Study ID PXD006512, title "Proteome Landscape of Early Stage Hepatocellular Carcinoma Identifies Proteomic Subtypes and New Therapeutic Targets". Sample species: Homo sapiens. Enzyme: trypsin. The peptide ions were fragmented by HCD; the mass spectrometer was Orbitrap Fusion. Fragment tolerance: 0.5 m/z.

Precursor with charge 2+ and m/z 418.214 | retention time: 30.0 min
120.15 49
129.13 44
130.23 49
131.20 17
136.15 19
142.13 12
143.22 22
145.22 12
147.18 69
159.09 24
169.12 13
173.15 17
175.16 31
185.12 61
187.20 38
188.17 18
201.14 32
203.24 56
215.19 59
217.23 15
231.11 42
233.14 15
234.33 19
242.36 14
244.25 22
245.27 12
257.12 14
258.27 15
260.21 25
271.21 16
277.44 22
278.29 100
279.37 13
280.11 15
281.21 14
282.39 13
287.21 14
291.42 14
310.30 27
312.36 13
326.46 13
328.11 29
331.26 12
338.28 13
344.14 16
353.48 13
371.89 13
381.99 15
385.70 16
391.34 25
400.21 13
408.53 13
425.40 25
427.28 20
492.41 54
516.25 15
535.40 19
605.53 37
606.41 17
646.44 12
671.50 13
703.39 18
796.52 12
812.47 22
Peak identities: y1+ +K at 147.18, y2+ +M at 278.29, y3+ +I at 391.34, y4+ +T at 492.41, y5+ +L at 605.53, b2+ +DD at 231.11, b3+ +L at 344.14, y1-H2O+ at 129.13, y2-H2O+ at 260.21, b4-H2O+ at 427.28, b6-H2O+ at 671.50, a2+ at 203.24, y5+ isotope at 606.41
Sequence: DDLTIMK [almost certain]
Mods: none
Theoretical neutral mass: 834.4157 Da
Protein's organism: Homo sapiens
Stretches of unproven order: none